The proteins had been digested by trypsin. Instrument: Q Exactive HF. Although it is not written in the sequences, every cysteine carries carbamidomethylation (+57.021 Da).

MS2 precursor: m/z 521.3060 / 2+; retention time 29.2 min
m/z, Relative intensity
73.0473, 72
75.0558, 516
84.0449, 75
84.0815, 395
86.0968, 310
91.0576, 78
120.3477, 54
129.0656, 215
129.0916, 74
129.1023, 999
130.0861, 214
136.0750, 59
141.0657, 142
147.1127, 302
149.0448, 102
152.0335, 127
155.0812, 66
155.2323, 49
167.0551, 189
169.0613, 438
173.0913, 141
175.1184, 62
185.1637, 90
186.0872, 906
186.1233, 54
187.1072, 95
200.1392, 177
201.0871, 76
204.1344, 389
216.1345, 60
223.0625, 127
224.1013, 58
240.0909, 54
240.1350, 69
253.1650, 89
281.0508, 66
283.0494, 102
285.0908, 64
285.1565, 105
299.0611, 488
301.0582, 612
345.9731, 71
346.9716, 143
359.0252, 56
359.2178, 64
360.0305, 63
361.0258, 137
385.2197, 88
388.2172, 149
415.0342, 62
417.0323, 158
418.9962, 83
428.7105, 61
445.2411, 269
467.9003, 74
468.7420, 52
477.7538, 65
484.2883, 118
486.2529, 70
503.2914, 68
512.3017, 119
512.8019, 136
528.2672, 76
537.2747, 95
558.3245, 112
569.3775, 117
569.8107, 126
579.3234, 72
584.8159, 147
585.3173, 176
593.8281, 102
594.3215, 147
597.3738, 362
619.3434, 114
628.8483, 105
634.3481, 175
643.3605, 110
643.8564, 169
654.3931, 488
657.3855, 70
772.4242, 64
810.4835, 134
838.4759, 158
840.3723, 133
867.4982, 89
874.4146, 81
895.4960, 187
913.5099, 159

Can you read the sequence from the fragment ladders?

In neutral form, the 2+ precursor at m/z 521.3060 has a mass of 1040.597 Da.

Stepping through the y ions from the C-terminus, beginning from water plus a proton (19.018):
y1 147.1127: +128.0949 = K
y2 204.1344: +57.0217 = G
y4 388.2172: +184.0828 = tentatively P + S, order unknown
y5 445.2411: +57.0239 = G
y6 558.3245: +113.0834 = L/I
y7 657.3855: +99.0610 = V
y8 772.4242: +115.0387 = D
Final y -> MH+: 269.18 = tentatively L/I + R, order unknown

The b-ion series, read from the N-terminus, with a start of 1.007 (one proton):
b? 385.2197: +384.2124 = a gap, not read here
b? 484.2883: +99.0686 = V
b? 597.3738: +113.0855 = L/I
b? 654.3931: +57.0193 = G
b? 838.4759: +184.0828 = tentatively P + S, order unknown
b? 895.4960: +57.0201 = G
Spacing between the final b ion and MH+ minus water: 128.10 = K

So far the sequence reads <269.18>DVLG<184.0828>GK, with masses in place of the unread parts. Mass does not tell L from I, so L stands for either.

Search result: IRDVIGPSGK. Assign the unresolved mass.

The gap of 269.18 is IR, calculated 269.185.
The gap of 184.0828 is PS, calculated 184.085.
Total: 1040.598 Da calculated, 1040.597 Da from the precursor.

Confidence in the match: near certain
Peak identities:
- 84.0815: imm(K-NH3)
- 86.0968: imm(L/I)
- 129.1023: y1-H2O+
- 130.0861: y1-NH3+
- 147.1127: y1+
- 186.1233: y2-H2O+
- 187.1072: y2-NH3+
- 204.1344: y2+
- 253.1650: b2-NH3+
- 385.2197: b3+
- 388.2172: y4+
- 445.2411: y5+
- 484.2883: b4+
- 512.3017: precursor-H2O++
- 512.8019: precursor-H2O++ isotope
- 558.3245: y6+
- 569.3775: a5+
- 597.3738: b5+
- 654.3931: b6+
- 657.3855: y7+
- 772.4242: y8+
- 810.4835: a8+
- 838.4759: b8+
- 895.4960: b9+